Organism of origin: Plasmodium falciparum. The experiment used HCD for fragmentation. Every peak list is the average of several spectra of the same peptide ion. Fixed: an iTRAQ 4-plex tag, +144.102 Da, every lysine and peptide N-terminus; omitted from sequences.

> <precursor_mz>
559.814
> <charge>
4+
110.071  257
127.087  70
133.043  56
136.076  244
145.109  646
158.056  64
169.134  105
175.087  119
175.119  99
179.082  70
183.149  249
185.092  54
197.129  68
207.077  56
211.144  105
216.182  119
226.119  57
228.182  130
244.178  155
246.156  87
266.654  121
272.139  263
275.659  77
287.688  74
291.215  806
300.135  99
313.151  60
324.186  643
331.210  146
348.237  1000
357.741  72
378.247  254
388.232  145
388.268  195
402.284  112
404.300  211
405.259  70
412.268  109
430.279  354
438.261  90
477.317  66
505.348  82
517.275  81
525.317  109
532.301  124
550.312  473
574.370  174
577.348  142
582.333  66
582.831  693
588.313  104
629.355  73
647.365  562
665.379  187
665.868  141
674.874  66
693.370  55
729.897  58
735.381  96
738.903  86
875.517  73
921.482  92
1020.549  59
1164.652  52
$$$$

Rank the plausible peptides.
VSVFAEKDPSQIPW(ox)GK [almost certain, 99%]

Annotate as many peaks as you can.
* 291.22 = y1 +K
* 348.24 = y2 +G
* 550.31 = y3 +W(ox)
* 275.66 = y3++
* 647.37 = y4 +P
* 324.19 = y4++
* 244.18 = b1 +V
* 331.21 = b2 +S
* 430.28 = b3 +V
* 577.35 = b4 +F
* 525.32 = b7++ +AEK
* 1164.65 = b8 +D
* 582.83 = b8++
* 674.87 = b10++ +PS
* 738.90 = b11++ +Q
* 532.30 = y3-H2O
* 629.36 = y4-H2O
* 412.27 = b3-H2O
* 665.87 = b10-H2O++
* 729.90 = b11-H2O++
* 216.18 = a1
* 402.28 = a3
* 183.15 = int(IP-CO)
* 185.09 = int(PS)
* 211.14 = int(IP)
* 272.14 = int(PW(ox)-CO)
* 300.14 = int(PW(ox))
* 313.15 = int(PSQ)
* 388.23 = int(KD)
* 517.28 = int(EKD)
* 588.31 = int(AEKD)
* 145.11 = whole tag

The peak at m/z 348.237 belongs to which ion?
m/z 348.237 represents y2, namely the last 2 residues (GK), charge 1+.

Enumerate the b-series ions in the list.
b1, b2, b3, b4, b7, b8, b10 and b11.